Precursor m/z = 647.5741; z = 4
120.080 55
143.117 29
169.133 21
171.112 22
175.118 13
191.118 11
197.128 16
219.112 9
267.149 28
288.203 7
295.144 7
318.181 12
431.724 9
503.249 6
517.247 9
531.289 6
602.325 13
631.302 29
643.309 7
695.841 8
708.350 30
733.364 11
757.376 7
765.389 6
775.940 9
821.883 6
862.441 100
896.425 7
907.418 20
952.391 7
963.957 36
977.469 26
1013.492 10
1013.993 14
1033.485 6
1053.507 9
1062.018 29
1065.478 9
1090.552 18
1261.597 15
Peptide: VAFFPVLGNHDYHLDPYAQIDR (near certain)
PTMs: none
Precursor error: +0.7 ppm
Bond coverage: 15 of 21
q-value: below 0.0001
From protein: Ser/Thr phosphatase family protein (TGME49_297650, S8GJY7)
Protein positions: 219-240
Measured neutral mass: 2586.267 Da
Residues the ladder does not order: V1-A2, G8-N9, H10-D11, Y12-H13, Q19-D21
What each peak is:
120.080 55 imm(F)
143.117 29 a2
169.133 21 internal-PV-28
171.112 22 b2
175.118 13 y1
191.118 11 internal-AF-28
197.128 16 internal-PV
219.112 9 internal-AF
267.149 28 internal-FF-28
288.203 7 ?
295.144 7 internal-FF
318.181 12 b3
431.724 9 y7^2
503.249 6 ?
517.247 9 ?
531.289 6 y4
602.325 13 y5
631.302 29 ?
643.309 7 ?
695.841 8 y11^2
708.350 30 y18^3
733.364 11 ?
757.376 7 y19^3
765.389 6 y6
775.940 9 ?
821.883 6 y13^2
862.441 100 y7
896.425 7 ?
907.418 20 y15^2
952.391 7 ?
963.957 36 y16^2
977.469 26 y8
1013.492 10 y17^2
1013.993 14 y17^2+i
1033.485 6 ?
1053.507 9 y18-17^2
1062.018 29 y18^2
1065.478 9 ?
1090.552 18 y9
1261.597 15 ?

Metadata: Organism: Toxoplasma gondii ME49. Sample details: strain: ME49; extract: in-gel tryptic digest. Proteolysis was carried out with trypsin. The instrument was Orbitrap Eclipse.